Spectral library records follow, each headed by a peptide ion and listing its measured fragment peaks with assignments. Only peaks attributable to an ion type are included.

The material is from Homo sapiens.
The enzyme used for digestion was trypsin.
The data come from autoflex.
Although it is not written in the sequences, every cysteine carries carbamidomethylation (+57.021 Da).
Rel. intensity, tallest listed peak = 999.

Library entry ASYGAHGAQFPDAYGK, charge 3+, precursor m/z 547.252
325.659	154	y6++
367.193	275	y3
429.184	92	internal YGAH
438.231	312	y4
553.263	120	y5
595.781	110	y11++
622.786	76	y12-NH3++
644.276	89	b7
650.312	999	y6
659.812	185	y13++
715.312	172	b8
732.334	87	y14-H2O++
741.342	312	y14++
741.843	420	y14++ iso1
784.856	111	y15++
797.388	272	y7
843.380	334	b9
1053.497	158	y10
Assignment confidence: 0.99